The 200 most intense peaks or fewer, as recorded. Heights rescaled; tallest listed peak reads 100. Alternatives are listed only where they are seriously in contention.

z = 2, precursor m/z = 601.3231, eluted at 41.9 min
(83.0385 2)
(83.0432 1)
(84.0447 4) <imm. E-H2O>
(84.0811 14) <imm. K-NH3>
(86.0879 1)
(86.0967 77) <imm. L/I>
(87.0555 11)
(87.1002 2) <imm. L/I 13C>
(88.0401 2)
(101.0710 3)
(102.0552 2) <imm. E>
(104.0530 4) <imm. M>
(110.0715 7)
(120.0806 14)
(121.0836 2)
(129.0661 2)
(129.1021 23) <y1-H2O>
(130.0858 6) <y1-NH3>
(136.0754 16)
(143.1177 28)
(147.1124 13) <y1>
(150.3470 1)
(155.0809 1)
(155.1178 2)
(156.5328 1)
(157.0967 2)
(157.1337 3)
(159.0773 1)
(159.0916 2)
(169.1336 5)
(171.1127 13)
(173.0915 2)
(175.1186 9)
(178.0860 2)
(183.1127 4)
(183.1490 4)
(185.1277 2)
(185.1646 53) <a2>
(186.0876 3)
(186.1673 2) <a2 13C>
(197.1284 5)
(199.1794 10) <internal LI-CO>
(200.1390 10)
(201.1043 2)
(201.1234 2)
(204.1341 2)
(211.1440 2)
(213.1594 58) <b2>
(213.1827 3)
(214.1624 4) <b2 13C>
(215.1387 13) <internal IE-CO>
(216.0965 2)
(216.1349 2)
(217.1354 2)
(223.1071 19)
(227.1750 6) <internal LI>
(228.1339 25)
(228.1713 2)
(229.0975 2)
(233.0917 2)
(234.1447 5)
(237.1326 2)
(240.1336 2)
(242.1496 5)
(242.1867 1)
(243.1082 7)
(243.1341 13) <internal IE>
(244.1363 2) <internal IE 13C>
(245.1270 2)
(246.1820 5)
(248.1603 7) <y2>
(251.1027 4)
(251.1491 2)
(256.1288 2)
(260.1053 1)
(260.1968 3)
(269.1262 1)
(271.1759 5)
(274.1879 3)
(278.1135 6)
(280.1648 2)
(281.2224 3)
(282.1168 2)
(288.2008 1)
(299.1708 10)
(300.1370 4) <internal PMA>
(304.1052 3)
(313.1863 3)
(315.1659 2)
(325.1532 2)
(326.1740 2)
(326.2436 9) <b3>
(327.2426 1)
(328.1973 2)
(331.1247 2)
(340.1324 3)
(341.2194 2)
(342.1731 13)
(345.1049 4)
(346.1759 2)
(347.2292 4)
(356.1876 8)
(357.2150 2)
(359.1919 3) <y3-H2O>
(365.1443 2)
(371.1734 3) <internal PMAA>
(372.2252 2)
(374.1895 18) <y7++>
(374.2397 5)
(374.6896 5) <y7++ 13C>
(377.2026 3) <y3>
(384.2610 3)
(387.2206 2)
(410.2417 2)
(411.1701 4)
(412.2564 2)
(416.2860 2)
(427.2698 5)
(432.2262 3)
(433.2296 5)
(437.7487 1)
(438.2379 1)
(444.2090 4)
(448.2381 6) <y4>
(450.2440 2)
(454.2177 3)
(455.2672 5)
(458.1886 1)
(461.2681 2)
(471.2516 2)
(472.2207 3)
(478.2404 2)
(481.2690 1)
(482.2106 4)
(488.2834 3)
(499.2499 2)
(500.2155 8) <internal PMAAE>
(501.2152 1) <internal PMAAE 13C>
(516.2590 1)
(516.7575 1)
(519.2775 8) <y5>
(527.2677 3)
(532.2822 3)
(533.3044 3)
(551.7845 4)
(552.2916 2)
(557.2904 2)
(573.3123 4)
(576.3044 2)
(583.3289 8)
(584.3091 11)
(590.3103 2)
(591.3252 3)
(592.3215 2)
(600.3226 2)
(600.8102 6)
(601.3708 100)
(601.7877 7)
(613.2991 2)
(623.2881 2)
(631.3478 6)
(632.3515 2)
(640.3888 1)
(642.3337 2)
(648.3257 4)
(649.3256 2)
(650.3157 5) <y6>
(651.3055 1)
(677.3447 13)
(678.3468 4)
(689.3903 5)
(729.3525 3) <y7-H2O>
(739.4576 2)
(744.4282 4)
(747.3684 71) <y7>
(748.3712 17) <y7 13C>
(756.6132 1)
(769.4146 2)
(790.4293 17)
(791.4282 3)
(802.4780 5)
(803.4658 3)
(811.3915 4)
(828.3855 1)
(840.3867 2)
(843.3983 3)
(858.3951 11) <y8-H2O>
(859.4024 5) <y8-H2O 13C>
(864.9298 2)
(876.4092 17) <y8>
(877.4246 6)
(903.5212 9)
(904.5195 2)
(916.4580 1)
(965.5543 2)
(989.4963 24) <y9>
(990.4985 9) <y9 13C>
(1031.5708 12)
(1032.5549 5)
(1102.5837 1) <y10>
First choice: VLIEPMAAETK
Certainty: probable
Formula: C53H92N12O17S
Monoisotopic mass: 1200.6424 Da
Precursor mass error: -8.9 ppm
Matched intensity: 43%
Cleavages seen: 10 of 10
Precursor neutral mass: 1200.632 Da
Order not fixed by the main ion series: none
Further peaks fit a co-eluting peptide: AVGAIISNEISK, charge 2, m/z 601.34; its peaks: 171.1127: b2, 228.1339: b3, 234.1447: y2, 299.1708: b4, 347.2292: y3, 412.2564: b5, 590.3103: y5, 677.3447: y6, 790.4293: y7, 1031.5708: y10

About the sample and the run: The sample under study is from Maribacter sp. MAR_2009_72. Sample details: strain: MAR_2009_72 (DSM 29384); material: cells; medium: HaHa_100V with 0.3 g/L casamino acids; treatment: galactose; dose: 2 g/L; time: harvest at OD600 0.25. Protein cleavage by trypsin. MS/MS on Q Exactive HF, fragmentation by HCD.